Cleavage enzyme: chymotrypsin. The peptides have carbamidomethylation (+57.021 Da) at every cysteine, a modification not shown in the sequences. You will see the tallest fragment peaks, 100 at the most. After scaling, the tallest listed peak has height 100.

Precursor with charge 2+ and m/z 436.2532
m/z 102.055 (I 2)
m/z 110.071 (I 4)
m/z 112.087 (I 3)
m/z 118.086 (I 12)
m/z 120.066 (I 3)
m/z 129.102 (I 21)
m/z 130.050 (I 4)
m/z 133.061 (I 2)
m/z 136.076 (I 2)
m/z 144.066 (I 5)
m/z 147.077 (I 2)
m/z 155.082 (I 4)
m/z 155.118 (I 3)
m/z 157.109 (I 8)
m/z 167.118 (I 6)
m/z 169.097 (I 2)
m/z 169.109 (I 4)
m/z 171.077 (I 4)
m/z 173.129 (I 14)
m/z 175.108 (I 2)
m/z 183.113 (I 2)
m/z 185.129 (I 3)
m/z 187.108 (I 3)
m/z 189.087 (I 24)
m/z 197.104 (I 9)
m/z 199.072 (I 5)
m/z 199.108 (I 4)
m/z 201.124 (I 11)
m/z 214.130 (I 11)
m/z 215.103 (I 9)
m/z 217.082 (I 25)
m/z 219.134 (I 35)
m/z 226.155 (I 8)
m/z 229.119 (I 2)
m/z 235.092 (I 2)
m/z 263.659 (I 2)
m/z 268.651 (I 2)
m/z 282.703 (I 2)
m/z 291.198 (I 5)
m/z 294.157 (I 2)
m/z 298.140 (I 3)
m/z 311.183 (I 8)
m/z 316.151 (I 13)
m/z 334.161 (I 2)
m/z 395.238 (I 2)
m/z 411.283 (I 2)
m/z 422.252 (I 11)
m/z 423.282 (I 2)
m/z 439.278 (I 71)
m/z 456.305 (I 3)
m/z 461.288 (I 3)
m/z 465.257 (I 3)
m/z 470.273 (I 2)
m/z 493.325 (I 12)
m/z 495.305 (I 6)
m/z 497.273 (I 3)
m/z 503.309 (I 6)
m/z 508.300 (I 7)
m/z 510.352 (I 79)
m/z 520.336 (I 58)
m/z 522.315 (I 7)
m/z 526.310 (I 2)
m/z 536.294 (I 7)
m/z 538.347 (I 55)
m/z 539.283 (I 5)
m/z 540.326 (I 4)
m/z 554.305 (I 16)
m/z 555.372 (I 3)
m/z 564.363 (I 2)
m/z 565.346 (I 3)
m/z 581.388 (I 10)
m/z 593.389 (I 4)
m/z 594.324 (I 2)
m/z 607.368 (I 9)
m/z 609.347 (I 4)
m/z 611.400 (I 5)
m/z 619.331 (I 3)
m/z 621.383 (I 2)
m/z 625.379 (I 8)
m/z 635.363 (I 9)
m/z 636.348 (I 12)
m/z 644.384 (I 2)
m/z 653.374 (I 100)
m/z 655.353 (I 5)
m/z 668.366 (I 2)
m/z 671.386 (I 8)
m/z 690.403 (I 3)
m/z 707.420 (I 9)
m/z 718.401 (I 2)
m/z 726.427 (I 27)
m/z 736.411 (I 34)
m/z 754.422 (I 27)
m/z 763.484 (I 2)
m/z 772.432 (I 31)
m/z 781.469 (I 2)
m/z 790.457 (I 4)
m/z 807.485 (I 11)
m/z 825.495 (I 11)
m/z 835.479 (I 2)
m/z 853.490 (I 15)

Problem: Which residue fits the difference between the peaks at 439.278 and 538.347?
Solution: That is a gap of 99.069, so it matches valine (V) (residue mass 99.068).

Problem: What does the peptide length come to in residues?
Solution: 8 residues in total.

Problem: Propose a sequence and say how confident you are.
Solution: RGPKVDTV
Match confidence: confident, 99%

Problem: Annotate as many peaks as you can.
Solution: immonium R-NH3 112.087, y1 118.086, int. GP 155.082, int. VD-CO 187.108, int. DT-CO 189.087, b2-NH3 197.104, int. DT-H2O 199.072, y2-H2O 201.124, b2 214.130, int. VD 215.103, int. DT 217.082, y2 219.134, int. PK 226.155, b3-NH3 294.157, b3 311.183, y3-H2O 316.151, y3 334.161, a4 411.283, b4-NH3 422.252, b4 439.278, a5 510.352, b5-H2O 520.336, b5 538.347, a6 625.379, b6-H2O 635.363, b6-NH3 636.348, b6 653.374, a7 726.427, b7-H2O 736.411, b7 754.422

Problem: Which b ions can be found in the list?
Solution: b2, b3, b4, b5, b6 and b7.